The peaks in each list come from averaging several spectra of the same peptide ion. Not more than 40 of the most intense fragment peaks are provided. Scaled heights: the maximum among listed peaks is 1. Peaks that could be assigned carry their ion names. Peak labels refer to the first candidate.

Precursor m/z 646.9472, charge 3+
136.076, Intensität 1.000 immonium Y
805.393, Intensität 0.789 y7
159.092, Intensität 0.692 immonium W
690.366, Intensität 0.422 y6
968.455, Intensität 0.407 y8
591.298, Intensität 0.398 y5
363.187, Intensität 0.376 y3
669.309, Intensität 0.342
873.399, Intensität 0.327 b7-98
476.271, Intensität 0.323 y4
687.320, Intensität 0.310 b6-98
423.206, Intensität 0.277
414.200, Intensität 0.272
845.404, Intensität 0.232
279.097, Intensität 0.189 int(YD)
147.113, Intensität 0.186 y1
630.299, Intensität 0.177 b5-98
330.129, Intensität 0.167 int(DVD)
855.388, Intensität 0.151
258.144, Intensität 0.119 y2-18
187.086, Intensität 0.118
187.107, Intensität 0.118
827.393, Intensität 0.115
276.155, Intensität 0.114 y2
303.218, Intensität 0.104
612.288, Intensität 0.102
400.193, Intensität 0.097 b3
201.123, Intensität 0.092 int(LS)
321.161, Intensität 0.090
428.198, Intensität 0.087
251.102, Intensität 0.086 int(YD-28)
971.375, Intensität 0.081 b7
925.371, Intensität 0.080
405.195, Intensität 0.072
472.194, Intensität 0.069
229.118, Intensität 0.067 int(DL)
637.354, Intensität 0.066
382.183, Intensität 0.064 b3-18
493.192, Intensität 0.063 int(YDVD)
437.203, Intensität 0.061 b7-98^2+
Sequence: ENRFT[Phospho]GWYDVDLSEK (prob. 99%)
PTMs: phosphorylation on T5 | Chemical formula: C83H120N21O31P | Theoretical neutral mass: 1937.8197 Da | Intensity explained: 74% | Order taken from the database: E1-R3, F4-W7

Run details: The sample was taken from Escherichia coli. MS2 fragmentation method: HCD.